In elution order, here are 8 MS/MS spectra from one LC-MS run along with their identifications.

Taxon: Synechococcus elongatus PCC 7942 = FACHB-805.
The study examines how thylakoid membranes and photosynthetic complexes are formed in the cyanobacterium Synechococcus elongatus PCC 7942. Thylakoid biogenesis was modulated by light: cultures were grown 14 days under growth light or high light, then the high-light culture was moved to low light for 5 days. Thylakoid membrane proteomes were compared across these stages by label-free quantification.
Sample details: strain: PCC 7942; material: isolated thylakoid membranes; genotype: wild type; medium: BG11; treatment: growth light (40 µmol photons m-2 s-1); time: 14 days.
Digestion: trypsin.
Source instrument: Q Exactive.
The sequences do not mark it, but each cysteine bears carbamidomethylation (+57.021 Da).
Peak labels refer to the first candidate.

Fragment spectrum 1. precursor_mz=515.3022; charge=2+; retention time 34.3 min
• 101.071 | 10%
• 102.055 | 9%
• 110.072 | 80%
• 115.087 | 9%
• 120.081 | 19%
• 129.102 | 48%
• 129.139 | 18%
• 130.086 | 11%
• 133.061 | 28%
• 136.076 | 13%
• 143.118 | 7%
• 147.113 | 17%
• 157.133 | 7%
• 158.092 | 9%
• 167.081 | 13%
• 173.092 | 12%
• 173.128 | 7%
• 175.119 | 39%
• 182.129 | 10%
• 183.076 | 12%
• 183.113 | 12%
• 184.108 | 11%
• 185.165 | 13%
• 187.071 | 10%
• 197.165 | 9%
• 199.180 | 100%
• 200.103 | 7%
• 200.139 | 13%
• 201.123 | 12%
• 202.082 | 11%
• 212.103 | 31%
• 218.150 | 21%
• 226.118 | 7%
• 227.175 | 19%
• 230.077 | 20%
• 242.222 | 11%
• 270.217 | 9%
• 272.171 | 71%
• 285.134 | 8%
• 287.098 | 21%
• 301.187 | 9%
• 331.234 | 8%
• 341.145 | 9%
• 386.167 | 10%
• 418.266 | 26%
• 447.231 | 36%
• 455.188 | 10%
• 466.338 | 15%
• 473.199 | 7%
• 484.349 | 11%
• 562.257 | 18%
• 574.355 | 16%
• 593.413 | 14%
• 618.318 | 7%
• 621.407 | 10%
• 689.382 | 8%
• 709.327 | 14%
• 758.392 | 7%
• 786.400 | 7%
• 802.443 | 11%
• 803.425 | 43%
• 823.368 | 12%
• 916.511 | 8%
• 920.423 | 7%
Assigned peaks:
147.113 y1+ +K
218.150 y2+ +A
331.234 y3+ +I
418.266 y4+ +S
574.355 y6+ +GV
689.382 y7+ +D
803.425 y8+ +N
916.511 y9+ +I
227.175 b2+ +II
129.102 y1-H2O+
130.086 y1-NH3+
200.139 y2-H2O+
201.123 y2-NH3+
786.400 y8-NH3+
199.180 a2+
287.098 internal NDG
386.167 internal NDGV
Sequence: IINDGVSIAK (very strong, 99%)
Chemical formula: C45H80N12O15; Matched intensity: 35%; Cleavages seen: 8 of 9

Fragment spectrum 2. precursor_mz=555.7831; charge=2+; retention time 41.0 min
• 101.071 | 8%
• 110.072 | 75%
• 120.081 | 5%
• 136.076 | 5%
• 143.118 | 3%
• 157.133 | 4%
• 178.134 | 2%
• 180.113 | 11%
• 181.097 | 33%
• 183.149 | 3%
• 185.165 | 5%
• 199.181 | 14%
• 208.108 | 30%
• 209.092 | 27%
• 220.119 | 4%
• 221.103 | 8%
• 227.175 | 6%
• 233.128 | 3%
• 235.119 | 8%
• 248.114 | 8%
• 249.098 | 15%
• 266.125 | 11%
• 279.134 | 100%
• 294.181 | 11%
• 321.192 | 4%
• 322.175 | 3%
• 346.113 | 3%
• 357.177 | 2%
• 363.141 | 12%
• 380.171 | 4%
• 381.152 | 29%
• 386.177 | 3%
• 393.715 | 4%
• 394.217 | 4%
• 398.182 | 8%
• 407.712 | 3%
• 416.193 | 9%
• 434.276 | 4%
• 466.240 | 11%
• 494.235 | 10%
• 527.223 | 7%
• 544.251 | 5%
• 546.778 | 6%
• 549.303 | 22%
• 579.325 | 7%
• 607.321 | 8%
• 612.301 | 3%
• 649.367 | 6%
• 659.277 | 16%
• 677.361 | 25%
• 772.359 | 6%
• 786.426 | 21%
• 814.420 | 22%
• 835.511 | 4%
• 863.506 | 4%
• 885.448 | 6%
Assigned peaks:
279.134 y2+ +PY
416.193 y3+ +H
544.251 y4+ +Q
659.277 y5+ +D
772.359 y6+ +L
885.448 y7+ +L
398.182 y3-H2O+
527.223 y4-NH3+
208.108 b2-H2O+
209.092 b2-NH3+
321.192 b3-H2O+
322.175 b3-NH3+
434.276 b4-H2O+
549.303 b5-H2O+
677.361 b6-H2O+
814.420 b7-H2O+
407.712 b7-H2O++
101.071 a1+
546.778 prec-H2O++
199.181 internal LL-CO
227.175 internal LL
235.119 internal HP
266.125 internal QH
357.177 internal LDQ
381.152 internal DQH
494.235 internal LDQH
110.072 imm. H
136.076 imm. Y
Sequence: QPLLDQHPY (very strong, 99%)
Chemical formula: C51H75N13O15; Matched intensity: 69%; Cleavages seen: 6 of 8

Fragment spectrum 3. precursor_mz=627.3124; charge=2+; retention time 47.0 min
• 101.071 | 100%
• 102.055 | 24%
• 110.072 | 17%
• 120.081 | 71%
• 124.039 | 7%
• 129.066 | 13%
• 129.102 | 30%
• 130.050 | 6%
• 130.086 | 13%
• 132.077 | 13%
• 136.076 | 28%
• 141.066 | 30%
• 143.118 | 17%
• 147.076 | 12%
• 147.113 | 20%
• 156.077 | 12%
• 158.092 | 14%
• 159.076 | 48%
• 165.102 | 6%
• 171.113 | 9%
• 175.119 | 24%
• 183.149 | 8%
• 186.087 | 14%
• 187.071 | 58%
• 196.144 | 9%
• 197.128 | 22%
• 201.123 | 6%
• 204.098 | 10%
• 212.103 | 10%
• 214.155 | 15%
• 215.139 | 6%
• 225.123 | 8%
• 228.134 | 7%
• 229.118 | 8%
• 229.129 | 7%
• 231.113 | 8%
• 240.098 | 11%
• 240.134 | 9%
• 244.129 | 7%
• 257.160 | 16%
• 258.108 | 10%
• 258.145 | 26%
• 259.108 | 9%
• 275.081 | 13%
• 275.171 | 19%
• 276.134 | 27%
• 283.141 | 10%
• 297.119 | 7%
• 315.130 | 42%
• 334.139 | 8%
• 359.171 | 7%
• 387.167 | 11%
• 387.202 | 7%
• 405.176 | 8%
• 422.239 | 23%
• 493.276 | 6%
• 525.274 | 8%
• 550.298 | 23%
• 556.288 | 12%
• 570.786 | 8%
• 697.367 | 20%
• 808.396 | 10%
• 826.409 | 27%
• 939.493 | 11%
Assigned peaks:
147.113 y1+ +K
275.171 y2+ +Q
422.239 y3+ +F
493.276 y4+ +A
550.298 y5+ +G
697.367 y6+ +F
826.409 y7+ +E
939.493 y8+ +I
187.071 b2+ +GE
315.130 b3+ +Q
129.102 y1-H2O+
130.086 y1-NH3+
257.160 y2-H2O+
258.145 y2-NH3+
808.396 y7-H2O+
525.274 y9-H2O++
297.119 b3-H2O+
159.076 a2+
276.134 internal FGA
334.139 internal EFG
405.176 internal EFGA
101.071 imm. Q
102.055 imm. E
120.081 imm. F
Sequence: GEQIEFGAFQK (very strong, 99%)
Chemical formula: C57H84N14O18; Matched intensity: 58%; Cleavages seen: 9 of 10

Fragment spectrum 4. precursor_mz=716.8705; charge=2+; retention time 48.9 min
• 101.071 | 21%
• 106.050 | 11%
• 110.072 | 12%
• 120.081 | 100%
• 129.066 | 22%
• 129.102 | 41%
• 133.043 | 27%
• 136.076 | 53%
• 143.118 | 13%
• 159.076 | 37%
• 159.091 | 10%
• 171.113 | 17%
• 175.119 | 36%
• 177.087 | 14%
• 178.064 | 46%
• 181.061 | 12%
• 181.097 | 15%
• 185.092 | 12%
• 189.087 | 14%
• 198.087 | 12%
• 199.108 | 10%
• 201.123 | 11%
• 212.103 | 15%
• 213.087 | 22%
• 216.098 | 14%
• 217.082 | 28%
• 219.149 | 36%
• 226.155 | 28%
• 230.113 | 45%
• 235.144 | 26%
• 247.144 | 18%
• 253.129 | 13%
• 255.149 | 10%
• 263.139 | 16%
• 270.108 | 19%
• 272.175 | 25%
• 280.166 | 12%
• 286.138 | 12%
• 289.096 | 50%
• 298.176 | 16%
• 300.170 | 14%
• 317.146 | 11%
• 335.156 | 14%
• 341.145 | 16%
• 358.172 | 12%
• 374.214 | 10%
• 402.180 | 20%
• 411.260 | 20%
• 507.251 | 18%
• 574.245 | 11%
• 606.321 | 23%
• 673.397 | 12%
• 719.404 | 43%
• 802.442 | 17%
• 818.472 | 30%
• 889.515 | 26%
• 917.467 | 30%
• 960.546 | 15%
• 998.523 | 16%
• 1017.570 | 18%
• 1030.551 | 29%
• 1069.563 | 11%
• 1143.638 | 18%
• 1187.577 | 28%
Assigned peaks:
175.119 y1+ +R
374.214 y3+ +AQ
673.397 y6+ +SLV
802.442 y7+ +E
917.467 y8+ +D
1030.551 y9+ +L
1143.638 y10+ +L
289.096 b2+ +CQ
402.180 b3+ +L
133.043 a1+
101.071 imm. Q
Sequence: CQLLDESLVAQR at M+1 (very strong, 99%)
Chemical formula: C59H102N18O21S; Matched intensity: 19%; Cleavages seen: 7 of 11

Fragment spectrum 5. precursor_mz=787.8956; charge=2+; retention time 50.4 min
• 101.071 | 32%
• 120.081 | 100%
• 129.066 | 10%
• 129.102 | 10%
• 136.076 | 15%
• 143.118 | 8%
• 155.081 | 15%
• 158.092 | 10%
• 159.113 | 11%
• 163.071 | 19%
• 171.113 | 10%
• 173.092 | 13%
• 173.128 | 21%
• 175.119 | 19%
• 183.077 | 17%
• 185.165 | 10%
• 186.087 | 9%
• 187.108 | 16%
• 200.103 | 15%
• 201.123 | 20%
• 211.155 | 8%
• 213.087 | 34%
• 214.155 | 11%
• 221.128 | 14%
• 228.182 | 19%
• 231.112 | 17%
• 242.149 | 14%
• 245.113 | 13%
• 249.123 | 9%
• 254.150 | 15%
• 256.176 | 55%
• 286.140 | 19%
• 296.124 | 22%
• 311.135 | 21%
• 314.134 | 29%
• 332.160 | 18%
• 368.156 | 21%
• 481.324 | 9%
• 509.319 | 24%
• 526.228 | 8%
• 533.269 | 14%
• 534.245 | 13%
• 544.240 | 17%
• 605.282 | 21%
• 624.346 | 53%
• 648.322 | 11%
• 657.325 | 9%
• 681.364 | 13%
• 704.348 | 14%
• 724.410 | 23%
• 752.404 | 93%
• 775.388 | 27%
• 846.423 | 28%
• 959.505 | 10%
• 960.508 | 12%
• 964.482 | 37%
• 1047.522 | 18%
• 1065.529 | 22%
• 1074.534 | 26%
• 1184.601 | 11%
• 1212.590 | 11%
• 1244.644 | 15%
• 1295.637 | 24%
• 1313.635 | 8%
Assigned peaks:
175.119 y1+ +R
534.245 y4+ +AQC
605.282 y5+ +A
704.348 y6+ +V
775.388 y7+ +A
846.423 y8+ +A
959.505 y9+ +L
1074.534 y10+ +D
1244.644 y12+ +GL
158.092 y1-NH3+
183.077 b2-H2O+
311.135 b3-H2O+
368.156 b4-H2O+
173.092 a2+
101.071 imm. Q
960.508 y9+ isotope
Sequence: EAQGLDLAAVAAQCR at M+2 (very strong, 99%)
Chemical formula: C64H109N21O23S; Matched intensity: 23%; Cleavages seen: 9 of 14

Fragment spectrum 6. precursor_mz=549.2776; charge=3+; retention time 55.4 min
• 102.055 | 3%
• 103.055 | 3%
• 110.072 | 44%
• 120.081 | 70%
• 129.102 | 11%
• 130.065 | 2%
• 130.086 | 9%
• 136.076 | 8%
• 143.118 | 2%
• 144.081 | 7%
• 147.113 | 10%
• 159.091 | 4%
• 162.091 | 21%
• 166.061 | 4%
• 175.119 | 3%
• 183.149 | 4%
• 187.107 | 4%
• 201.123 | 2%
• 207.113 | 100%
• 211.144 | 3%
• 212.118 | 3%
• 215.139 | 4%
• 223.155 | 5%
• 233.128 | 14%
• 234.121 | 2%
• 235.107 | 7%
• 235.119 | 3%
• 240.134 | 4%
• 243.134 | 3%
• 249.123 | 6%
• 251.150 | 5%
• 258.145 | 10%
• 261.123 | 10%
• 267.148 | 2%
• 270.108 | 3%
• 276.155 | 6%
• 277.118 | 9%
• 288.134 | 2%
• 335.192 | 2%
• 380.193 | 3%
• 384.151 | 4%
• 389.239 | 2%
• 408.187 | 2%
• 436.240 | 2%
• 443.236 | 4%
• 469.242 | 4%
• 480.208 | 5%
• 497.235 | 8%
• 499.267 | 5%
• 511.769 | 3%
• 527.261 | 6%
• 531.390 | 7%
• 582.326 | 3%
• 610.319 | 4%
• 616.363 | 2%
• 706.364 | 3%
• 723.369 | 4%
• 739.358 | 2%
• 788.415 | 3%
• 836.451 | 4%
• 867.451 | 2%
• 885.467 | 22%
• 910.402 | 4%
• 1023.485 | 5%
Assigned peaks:
147.113 y1+ +K
276.155 y2+ +E
389.239 y3+ +I
616.363 y5+ +NL
788.415 y7+ +GD
885.467 y8+ +P
443.236 y8++
511.769 y9++ +H
706.364 y12++ +FEL
235.107 b2+ +SF
129.102 y1-H2O+
130.086 y1-NH3+
258.145 y2-H2O+
867.451 y8-H2O+
207.113 a2+
215.139 internal EL-CO
223.155 internal LH-CO
235.119 internal HP
243.134 internal EL
249.123 internal FE-CO
251.150 internal LH
270.108 internal PGD
277.118 internal FE
380.193 internal ELH
384.151 internal PGDN
497.235 internal PGDNL
527.261 internal FELH
610.319 internal PGDNLI
102.055 imm. E
110.072 imm. H
120.081 imm. F
Sequence: SFFELHPGDNLIEK (very strong, 99%)
Chemical formula: C76H112N18O23; Matched intensity: 71%; Cleavages seen: 8 of 13

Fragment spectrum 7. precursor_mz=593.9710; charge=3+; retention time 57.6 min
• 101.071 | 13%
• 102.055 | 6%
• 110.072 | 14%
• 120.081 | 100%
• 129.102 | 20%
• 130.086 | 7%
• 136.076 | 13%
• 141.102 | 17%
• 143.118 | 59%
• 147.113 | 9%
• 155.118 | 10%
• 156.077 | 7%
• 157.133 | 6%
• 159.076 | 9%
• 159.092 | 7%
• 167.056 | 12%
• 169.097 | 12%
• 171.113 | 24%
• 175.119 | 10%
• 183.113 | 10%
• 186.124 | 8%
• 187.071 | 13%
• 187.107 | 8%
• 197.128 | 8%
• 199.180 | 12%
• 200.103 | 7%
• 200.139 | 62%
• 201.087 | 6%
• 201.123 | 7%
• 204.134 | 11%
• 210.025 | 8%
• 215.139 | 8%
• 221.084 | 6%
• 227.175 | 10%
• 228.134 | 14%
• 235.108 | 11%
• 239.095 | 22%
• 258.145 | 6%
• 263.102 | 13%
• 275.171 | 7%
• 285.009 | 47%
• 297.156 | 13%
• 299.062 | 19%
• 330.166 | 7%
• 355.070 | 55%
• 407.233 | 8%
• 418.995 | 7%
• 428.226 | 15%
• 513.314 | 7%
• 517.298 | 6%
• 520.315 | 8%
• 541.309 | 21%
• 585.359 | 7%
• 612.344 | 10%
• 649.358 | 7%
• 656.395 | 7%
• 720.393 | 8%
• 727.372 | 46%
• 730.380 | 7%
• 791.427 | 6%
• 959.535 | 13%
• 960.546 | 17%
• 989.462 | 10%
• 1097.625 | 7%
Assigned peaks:
147.113 y1+ +K
407.233 y3+ +M(ox)L
520.315 y4+ +L
649.358 y5+ +E
720.393 y6+ +A
791.427 y7+ +A
428.226 b4+
541.309 b5+ +I
612.344 b6+ +A
727.372 b7+ +D
989.462 b9+ +FD
129.102 y1-H2O+
130.086 y1-NH3+
585.359 y5-CH4SO+
656.395 y6-CH4SO+
156.077 b3-H2O++
513.314 a5+
102.055 imm. E
120.081 imm. F
Sequence: RDGVIADFDAAELM(ox)LK (very strong, 99%)
Chemical formula: C77H126N20O26S; Matched intensity: 32%; Cleavages seen: 10 of 15

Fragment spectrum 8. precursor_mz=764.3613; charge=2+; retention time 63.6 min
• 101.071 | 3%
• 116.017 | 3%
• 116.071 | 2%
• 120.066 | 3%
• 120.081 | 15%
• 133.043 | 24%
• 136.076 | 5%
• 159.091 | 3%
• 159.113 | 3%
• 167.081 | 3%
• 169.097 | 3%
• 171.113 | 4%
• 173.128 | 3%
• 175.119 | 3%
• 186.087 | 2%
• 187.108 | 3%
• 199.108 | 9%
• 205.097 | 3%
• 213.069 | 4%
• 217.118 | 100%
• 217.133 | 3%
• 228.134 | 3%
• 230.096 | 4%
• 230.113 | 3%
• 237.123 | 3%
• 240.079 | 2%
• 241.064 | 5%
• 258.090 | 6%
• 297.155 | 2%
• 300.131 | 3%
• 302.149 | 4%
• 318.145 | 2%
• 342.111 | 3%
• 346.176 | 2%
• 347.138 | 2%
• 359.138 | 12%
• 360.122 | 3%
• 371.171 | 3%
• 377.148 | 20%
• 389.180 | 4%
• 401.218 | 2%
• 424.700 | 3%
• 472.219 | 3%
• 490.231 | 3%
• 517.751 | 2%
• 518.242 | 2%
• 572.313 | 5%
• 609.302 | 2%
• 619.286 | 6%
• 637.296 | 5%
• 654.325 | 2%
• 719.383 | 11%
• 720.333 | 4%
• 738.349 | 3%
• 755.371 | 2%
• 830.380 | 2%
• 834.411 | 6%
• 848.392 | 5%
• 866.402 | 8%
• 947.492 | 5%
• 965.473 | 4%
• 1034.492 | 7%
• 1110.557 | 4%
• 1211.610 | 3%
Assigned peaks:
120.066 y1+ +T
217.118 y2+ +P
377.148 y3+ +C
199.108 b2+ +TP
346.176 b3+ +F
490.231 b5+ +GS
637.296 b6+ +F
738.349 b7+ +T
866.402 b8+ +Q
965.473 b9+ +V
359.138 y3-H2O+
472.219 b5-H2O+
619.286 b6-H2O+
720.333 b7-H2O+
848.392 b8-H2O+
1034.492 b10-H2O+
171.113 a2+
609.302 a6+
159.113 internal VS-CO
169.097 internal VS-H2O
187.108 internal VS
205.097 internal FG
228.134 internal QV
230.096 internal CP-CO
230.113 internal TQ
258.090 internal CP
302.149 internal PFG
347.138 internal SVC
389.180 internal PFGS
101.071 imm. Q
120.081 imm. F
133.043 imm. C(cam)
Sequence: TPFGSFTQVSVCPT (very strong, 99%)
Chemical formula: C68H102N16O22S; Matched intensity: 72%; Cleavages seen: 10 of 13